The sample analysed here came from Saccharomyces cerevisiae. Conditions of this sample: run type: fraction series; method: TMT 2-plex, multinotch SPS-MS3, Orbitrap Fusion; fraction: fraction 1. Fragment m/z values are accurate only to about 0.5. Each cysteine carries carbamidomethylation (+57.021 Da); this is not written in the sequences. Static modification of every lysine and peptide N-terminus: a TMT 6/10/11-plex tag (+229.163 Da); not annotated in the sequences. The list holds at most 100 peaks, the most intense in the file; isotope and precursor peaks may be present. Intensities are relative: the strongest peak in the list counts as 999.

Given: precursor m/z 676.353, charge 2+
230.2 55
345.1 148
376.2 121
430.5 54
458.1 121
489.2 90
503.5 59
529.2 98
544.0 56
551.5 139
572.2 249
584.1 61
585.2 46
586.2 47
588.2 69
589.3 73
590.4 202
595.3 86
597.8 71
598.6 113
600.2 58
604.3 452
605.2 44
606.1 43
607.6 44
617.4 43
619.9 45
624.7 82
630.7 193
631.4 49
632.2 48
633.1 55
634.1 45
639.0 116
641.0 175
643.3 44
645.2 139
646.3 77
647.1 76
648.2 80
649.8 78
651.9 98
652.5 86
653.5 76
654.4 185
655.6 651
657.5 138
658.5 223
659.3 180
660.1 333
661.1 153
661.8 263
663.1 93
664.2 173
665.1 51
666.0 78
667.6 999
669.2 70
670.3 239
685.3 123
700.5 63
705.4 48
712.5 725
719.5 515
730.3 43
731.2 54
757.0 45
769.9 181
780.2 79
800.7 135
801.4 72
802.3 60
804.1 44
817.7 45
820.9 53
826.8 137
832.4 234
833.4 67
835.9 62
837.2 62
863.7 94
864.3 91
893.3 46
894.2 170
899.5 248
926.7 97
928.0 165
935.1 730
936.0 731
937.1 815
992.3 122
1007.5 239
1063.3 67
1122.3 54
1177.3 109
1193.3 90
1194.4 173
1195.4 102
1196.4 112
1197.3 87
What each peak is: no ion series assigned
Best hit: no confident match